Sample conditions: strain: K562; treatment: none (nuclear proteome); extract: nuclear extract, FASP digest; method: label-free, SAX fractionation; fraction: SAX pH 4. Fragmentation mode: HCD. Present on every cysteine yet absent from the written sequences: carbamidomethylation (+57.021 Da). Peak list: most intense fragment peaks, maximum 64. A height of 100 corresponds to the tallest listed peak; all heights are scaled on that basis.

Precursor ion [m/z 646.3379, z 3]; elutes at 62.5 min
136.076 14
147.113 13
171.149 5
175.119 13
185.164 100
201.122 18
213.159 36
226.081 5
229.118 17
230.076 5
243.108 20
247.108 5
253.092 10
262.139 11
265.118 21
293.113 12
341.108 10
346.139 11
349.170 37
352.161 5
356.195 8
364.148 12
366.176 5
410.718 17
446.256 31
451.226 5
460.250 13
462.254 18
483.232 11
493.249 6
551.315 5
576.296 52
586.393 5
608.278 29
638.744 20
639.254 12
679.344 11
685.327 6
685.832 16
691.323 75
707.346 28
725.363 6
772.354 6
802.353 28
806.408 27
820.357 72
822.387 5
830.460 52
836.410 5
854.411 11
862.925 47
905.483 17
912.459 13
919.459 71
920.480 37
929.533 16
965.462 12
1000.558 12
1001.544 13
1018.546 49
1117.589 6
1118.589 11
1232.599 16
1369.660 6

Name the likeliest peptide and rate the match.
LVNQLHDVVVEN[Deamidated]NLSDK [0.95]

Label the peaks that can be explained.
147.113 is y1; 185.164 is a2; 201.122 is int(LS); 213.159 is b2; 229.118 is int(VE); 230.076 is int(N[Deamidated]N); 243.108 is int(NQ); 253.092 is int(HD); 262.139 is y2; 349.170 is y3; 352.161 is int(HDV); 356.195 is int(NQL); 366.176 is int(LHD); 410.718 is b7++; 451.226 is int(HDVV); 460.250 is b8++; 462.254 is y4; 493.249 is int(NQLH); 551.315 is b5-NH3; 576.296 is y5; 685.327 is y12++; 691.323 is y6; 802.353 is y7-H2O; 820.357 is y7; 854.411 is y15-NH3++; 862.925 is y15++; 912.459 is y16++; 1000.558 is b9-H2O; 1001.544 is b9-NH3; 1232.599 is y11; 1369.660 is y12

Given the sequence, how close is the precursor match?
Referenced to the computed m/z of 646.3373, the error is +0.9 ppm.

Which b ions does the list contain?
b2, b7 and b8.

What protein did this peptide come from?
Replication factor C subunit 4 (RFC4, P35249), residues 306 to 322.

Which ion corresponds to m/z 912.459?
The peak at m/z 912.459 is y16++: the last 16 residues (VNQLHDVVVENNLSDK), charge 2+.